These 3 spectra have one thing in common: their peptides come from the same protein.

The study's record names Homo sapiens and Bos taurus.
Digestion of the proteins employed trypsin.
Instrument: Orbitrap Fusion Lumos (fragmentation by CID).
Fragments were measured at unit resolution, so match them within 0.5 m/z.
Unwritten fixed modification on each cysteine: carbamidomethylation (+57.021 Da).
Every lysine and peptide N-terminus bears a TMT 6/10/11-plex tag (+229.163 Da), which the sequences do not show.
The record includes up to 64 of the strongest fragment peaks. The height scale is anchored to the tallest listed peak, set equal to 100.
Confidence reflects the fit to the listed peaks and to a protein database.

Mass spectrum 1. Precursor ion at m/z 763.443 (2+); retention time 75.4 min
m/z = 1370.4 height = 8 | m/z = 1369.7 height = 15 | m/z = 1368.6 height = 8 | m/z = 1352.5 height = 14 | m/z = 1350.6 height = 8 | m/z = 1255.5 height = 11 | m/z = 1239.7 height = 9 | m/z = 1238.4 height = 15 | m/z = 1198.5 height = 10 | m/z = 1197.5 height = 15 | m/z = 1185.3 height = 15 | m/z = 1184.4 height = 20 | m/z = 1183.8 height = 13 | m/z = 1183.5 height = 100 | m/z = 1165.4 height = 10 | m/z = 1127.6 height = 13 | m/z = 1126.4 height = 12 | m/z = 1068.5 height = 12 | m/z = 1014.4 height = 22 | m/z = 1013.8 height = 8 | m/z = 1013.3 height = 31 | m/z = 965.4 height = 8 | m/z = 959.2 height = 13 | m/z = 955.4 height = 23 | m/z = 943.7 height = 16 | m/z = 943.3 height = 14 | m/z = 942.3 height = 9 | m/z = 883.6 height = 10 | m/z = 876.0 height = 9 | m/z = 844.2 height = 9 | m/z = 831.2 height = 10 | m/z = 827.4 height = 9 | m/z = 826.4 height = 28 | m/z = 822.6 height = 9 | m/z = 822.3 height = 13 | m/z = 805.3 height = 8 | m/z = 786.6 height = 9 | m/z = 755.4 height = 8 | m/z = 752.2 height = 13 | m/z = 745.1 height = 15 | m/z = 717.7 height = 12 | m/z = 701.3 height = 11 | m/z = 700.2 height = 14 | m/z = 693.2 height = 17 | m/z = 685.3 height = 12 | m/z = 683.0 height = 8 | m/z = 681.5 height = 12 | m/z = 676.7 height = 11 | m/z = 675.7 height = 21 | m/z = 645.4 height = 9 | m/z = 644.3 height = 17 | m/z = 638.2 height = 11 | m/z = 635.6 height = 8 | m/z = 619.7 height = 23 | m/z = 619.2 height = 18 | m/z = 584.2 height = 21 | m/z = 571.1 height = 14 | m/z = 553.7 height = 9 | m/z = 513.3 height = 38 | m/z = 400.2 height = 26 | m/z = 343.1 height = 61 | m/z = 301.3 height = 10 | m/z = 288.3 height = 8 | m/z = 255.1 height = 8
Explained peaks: 343.1 y3+ +APR, 571.1 y5+ +LD, 700.2 y6+ +E, 942.3 y8+ +LE, 1013.3 y9+ +A, 1126.4 y10+ +L, 1197.5 y11+ +A, 400.2 b2+ +VA, 513.3 b3+ +L, 584.2 b4+ +A, 826.4 b6+ +LE, 955.4 b7+ +E, 1068.5 b8+ +L, 1183.5 b9+ +D, 255.1 y2-NH3+, 1165.4 b9-H2O+, 755.4 p-NH3++, 827.4 b6+ isotope, 1198.5 y11+ isotope
Proposed sequence: VALALEELDAPR (0.99)

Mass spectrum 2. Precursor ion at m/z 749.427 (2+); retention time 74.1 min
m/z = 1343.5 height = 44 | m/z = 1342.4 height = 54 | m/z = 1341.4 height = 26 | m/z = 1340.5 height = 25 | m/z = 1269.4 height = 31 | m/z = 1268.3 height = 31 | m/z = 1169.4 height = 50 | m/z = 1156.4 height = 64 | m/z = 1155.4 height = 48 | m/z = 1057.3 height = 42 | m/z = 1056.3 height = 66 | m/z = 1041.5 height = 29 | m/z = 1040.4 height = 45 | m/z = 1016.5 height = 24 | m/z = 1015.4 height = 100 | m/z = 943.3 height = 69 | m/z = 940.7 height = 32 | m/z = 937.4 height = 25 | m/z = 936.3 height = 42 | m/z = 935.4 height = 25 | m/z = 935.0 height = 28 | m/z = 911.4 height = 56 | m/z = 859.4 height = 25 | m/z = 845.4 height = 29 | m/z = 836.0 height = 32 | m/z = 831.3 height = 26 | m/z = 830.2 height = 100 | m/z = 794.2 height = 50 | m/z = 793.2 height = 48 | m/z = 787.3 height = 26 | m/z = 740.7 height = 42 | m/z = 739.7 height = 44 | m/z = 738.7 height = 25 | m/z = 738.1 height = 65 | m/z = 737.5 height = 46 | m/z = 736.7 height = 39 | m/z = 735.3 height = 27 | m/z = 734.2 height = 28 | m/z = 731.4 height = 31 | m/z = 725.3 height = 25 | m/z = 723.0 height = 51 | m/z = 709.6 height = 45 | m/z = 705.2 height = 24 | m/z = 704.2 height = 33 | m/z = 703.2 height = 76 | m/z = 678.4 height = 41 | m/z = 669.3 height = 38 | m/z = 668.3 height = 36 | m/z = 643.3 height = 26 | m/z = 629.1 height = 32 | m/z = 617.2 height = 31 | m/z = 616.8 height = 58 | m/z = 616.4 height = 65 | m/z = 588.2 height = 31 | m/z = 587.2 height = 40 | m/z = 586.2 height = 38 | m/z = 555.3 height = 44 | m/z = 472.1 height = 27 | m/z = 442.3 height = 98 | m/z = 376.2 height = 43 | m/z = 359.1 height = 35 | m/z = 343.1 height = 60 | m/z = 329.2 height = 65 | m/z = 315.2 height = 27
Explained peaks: 329.2 y3+ +GPR, 587.2 y5+ +EE, 830.2 y8+ +GGE, 943.3 y9+ +L, 472.1 y9++, 1056.3 y10+ +L, 1155.4 y11+ +V, 343.1 b1+ +L, 442.3 b2+ +V, 555.3 b3+ +L, 668.3 b4+ +L, 725.3 b5+ +G, 911.4 b7+ +GE, 1040.4 b8+ +E, 1169.4 b9+ +E, 315.2 a1+, 831.3 y8+ isotope, 1041.5 b8+ isotope, 1057.3 y10+ isotope
Proposed sequence: LVLLGGEEEGPR (0.99)

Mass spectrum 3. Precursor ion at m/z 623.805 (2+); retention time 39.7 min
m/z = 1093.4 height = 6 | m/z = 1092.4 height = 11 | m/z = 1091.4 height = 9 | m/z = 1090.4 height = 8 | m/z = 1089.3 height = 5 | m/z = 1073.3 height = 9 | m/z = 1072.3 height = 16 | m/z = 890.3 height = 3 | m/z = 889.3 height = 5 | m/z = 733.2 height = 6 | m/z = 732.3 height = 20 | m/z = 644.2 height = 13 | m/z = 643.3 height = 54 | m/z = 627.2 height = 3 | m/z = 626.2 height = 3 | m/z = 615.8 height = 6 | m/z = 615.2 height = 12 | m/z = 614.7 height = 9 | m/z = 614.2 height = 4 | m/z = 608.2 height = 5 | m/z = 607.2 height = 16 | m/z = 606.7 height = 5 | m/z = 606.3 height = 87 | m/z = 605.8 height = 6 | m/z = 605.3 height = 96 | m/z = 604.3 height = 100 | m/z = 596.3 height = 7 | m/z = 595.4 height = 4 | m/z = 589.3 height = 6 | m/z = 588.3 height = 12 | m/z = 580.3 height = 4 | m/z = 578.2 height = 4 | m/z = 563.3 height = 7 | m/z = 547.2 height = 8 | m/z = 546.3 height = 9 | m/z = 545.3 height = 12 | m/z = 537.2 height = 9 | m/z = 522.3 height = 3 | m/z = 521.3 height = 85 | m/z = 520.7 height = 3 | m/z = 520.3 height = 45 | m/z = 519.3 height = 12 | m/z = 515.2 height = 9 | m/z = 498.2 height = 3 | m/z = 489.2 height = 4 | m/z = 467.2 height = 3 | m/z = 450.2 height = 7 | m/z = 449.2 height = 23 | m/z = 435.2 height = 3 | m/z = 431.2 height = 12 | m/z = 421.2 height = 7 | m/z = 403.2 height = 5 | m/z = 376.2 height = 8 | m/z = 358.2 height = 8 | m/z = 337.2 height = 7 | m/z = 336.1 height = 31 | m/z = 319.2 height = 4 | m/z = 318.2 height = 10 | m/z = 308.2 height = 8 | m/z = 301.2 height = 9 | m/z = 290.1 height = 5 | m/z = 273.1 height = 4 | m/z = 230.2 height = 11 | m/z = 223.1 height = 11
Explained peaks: 290.1 y2+ +DR, 515.2 y4+ +PQ, 643.3 y5+ +Q, 889.3 y7+ +MD, 358.2 b1+ +Q, 489.2 b2+ +M, 604.3 b3+ +D, 732.3 b4+ +Q, 1072.3 b7+ +PQD, 273.1 y2-NH3+, 498.2 y4-NH3+, 626.2 y5-NH3+, 614.7 p-H2O++, 644.2 y5+ isotope, 733.2 b4+ isotope, 890.3 y7+ isotope, 1073.3 b7+ isotope
Proposed sequence: QMDQPQDR (0.99)

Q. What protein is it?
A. RAS protein activator like-3 (RASAL3, Q86YV0, Homo sapiens).

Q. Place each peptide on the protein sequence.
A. LVLLGGEEEGPR (147-158), VALALEELDAPR (383-394), QMDQPQDR (871-878).

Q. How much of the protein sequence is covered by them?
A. Together they cover 32 out of 1011 residues (3%).